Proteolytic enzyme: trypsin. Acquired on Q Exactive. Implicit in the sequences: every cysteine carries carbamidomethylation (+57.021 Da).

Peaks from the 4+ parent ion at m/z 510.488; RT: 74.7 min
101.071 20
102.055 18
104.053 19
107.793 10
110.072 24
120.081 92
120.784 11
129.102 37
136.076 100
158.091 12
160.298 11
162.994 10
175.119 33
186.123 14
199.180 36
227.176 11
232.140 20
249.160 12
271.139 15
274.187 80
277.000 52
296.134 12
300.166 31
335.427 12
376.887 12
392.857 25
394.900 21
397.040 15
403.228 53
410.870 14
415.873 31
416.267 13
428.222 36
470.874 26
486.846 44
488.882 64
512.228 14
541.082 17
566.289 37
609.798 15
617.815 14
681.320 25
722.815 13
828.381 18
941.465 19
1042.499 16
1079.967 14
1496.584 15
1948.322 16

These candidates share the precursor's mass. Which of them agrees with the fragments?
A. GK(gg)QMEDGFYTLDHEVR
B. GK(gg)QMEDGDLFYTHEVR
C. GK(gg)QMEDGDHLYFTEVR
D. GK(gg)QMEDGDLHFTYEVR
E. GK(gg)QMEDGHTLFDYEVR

GK(gg)QMEDGHTLFDYEVR, candidate E. Totals of matched b and y ions: 5 for A, 5 for B, 5 for C, 6 for D and 9 for E.

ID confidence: secure, 99%
Labelled peaks:
imm. Y	136.076
imm. F	120.081
y2	274.187
y3	403.228
y4	566.289
b3	428.222
y1	175.119
b2	300.166
y5	681.320
imm. H	110.072
imm. Q	101.071
y7	941.465
imm. M	104.053
y6	828.381
imm. E	102.055
y8	1042.499
y10-H2O²⁺	609.798
int. GHT	296.134
y1-NH3	158.091